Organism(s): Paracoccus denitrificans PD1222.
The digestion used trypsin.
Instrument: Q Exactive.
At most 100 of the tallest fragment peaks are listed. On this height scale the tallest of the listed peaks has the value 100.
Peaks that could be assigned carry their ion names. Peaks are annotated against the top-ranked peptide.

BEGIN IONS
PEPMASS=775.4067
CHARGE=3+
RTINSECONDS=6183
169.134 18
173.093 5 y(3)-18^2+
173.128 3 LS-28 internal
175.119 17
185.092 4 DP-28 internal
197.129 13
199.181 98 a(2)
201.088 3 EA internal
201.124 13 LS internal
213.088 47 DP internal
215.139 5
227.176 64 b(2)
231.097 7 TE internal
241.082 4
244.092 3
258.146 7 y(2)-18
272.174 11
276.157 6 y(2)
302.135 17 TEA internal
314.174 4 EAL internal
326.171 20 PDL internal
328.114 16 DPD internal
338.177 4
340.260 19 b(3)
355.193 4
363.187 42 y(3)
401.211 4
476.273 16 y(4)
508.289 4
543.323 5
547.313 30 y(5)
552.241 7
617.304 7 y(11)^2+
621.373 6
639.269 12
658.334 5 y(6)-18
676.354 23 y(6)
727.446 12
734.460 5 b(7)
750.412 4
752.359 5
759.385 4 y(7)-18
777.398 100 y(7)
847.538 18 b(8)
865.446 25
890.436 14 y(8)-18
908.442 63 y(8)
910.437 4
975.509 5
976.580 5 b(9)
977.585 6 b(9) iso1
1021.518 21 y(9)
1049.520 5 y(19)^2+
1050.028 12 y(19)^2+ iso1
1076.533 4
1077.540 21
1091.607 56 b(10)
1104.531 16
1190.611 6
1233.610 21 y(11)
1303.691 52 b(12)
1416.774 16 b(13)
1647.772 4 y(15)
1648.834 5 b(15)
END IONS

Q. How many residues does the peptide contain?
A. A total of 21 residues.

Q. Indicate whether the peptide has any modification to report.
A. No, nothing to report.

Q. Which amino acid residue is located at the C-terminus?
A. The residue is lysine (K).

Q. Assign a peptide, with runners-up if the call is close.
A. LILLSHGIEDPDLMTEALSEK
Confidence: 0.99